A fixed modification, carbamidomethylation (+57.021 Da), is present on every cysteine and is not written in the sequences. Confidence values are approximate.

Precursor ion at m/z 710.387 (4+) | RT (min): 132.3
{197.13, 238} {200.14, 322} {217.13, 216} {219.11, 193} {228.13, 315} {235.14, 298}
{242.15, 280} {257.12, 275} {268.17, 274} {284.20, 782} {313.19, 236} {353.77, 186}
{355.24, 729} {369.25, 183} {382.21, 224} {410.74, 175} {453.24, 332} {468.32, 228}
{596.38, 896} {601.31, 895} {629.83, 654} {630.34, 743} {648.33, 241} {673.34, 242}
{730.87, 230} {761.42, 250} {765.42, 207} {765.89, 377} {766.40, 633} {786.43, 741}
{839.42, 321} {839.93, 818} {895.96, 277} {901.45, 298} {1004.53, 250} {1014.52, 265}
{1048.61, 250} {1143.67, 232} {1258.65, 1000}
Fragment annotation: [(601.31, "y5"), (786.43, "y7"), (901.45, "y8"), (1014.52, "y9"), (1258.65, "y11"), (629.83, "y11++"), (673.34, "y12++"), (765.89, "y14++"), (839.42, "y15++"), (895.96, "y16++"), (284.20, "b3"), (355.24, "b4"), (468.32, "b5"), (596.38, "b6"), (1048.61, "b11"), (197.13, "int. PV"), (219.11, "int. FA"), (242.15, "int. LQ"), (257.12, "int. ANA"), (268.17, "int. PVA"), (382.21, "int. PVAN"), (453.24, "int. PVANA"), (630.34, "y11++ M+1")]
ID: VALALQPVANALFANSPFLDGKPNGWK
Confidence: high, 99%
Elemental formula: C133H204N34O35 | Monoisotopic mass: 2837.5228 Da | Explained intensity: 69% | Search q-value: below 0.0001 | Protein's organism: Paracoccus denitrificans | Measured neutral mass: 2837.519 Da | Residues whose order the peaks leave open: V1-L3, P7-A11, A14-N15, P17-F18, G21-K22, P23-K27

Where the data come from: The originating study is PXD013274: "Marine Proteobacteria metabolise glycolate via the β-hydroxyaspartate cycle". The sample analysed here came from Paracoccus denitrificans PD1222. Sample details: strain: PD1222; material: cells; time: mid-exponential phase; extract: SDS lysate, tryptic peptides (SP3). The proteins underwent trypsin digestion. Data were collected on Q Exactive.